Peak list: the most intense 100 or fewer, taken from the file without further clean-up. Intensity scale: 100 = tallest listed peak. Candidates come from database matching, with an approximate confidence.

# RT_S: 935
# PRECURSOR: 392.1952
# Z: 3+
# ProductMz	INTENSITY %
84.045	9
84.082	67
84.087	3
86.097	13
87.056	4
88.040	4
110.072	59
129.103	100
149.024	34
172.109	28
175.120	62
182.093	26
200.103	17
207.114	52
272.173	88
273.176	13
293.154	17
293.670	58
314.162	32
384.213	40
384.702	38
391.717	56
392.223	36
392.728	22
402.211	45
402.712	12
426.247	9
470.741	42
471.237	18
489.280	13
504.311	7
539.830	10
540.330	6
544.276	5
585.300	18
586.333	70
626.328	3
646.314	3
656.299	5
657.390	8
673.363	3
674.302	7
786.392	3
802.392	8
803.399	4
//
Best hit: SFHSSRNPSR, probability 0.90
Mods: none; Calculated mass: 1173.5639 Da; Mass error: -0.1 ppm; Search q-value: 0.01; Protein match: Dual specificity protein kinase CLK3 (Clk3, O35492); Neutral mass: 1173.564 Da
Ions assigned:
87.056  immonium N
110.072  immonium H
175.120  y1
207.114  a2
314.162  y8+++
402.211  y7++
402.712  y7++ isotope
470.741  y8++
544.276  y9++
786.392  y7-NH3

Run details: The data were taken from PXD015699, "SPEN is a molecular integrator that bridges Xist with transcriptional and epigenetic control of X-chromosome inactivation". Sample species: Mus musculus. Protease used: trypsin. Run on Q Exactive HF-X, fragmented with HCD.